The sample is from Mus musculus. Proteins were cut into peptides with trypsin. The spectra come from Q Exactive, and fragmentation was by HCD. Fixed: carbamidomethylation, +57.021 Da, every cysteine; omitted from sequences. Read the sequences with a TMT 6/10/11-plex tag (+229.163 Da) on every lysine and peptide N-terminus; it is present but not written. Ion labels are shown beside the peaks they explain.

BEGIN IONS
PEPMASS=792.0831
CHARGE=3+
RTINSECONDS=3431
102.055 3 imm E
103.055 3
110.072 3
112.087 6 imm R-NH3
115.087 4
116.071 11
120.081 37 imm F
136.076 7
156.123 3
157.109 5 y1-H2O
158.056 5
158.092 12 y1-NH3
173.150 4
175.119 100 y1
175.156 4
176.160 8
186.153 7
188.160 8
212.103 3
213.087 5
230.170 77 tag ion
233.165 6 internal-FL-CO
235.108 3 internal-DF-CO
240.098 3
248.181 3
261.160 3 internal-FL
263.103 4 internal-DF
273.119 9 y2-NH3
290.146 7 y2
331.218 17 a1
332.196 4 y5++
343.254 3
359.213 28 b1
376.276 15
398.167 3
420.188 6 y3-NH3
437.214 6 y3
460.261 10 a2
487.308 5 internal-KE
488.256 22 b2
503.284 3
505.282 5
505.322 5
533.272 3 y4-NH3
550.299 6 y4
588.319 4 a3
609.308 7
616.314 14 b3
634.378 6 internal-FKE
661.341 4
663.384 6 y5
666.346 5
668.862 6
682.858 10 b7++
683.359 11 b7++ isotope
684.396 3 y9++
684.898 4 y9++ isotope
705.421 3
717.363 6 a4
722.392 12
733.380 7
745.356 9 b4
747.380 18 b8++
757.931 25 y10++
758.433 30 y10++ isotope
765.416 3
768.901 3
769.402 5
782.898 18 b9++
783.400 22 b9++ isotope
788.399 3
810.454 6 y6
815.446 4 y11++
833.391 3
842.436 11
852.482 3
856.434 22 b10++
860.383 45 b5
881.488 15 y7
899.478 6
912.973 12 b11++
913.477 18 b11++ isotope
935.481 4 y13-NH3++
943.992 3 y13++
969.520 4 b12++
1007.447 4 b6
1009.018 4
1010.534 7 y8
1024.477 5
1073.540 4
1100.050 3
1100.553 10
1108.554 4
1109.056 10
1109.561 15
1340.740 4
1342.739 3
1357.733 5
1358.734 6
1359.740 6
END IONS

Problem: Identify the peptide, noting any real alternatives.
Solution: EQ[+0.9840]QEDFKEAFLLFDR, 0.99

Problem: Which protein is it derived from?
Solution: Myosin light chain 1/3, skeletal muscle isoform (Myl1, P05977), residues 44 to 58.